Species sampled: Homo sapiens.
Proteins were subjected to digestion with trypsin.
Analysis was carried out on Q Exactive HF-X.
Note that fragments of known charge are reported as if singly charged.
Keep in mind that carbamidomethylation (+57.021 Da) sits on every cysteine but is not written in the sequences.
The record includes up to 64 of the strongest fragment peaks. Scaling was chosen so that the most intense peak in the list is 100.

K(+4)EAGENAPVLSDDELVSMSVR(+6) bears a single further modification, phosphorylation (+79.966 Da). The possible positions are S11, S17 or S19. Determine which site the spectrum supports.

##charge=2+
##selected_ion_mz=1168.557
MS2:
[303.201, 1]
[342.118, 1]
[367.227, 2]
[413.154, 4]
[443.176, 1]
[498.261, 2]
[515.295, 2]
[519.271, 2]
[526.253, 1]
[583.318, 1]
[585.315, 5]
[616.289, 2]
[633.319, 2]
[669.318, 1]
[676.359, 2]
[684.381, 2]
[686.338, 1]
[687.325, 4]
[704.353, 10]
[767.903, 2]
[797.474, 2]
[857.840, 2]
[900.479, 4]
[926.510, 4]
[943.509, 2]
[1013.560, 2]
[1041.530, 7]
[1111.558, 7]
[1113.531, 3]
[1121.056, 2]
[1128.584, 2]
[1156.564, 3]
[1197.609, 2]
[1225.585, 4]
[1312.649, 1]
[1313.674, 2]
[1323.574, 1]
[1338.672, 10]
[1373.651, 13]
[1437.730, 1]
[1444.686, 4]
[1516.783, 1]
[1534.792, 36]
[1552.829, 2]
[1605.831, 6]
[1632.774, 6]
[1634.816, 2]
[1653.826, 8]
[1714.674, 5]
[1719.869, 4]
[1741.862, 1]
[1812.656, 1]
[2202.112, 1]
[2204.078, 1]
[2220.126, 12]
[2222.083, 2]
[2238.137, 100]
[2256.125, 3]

The location is S11: K(+4)EAGENAPVLS(ph)DDELVSMSVR(+6). Looking at y5 at 585.315, y8 at 926.510 and y9 at 1041.530, the match is with S11, not with S17. There is a fit between y5 at 585.315, y8 at 926.510 and y9 at 1041.530 and S11, and none between y5 at 585.315, y8 at 926.510 and y9 at 1041.530 and S19.

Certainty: 99%
Fragment ions: [(519.271, "b5"), (585.315, "y5"), (616.289, "b6-NH3"), (633.319, "b6"), (676.359, "a7"), (684.381, "y6"), (686.338, "b7-H2O"), (687.325, "b7-NH3"), (704.353, "b7"), (767.903, "y14-H3PO4^2"), (797.474, "y7"), (900.479, "b9"), (926.510, "y8"), (1013.560, "b10"), (1041.530, "y9"), (1156.564, "y10"), (1197.609, "b12-H3PO4"), (1225.585, "y11-H3PO4"), (1312.649, "b13-H3PO4"), (1323.574, "y11"), (1338.672, "y12-H3PO4"), (1437.730, "y13-H3PO4"), (1534.792, "y14-H3PO4"), (1605.831, "y15-H3PO4"), (1632.774, "y14"), (1653.826, "b16-H3PO4"), (1719.869, "y16-H3PO4")]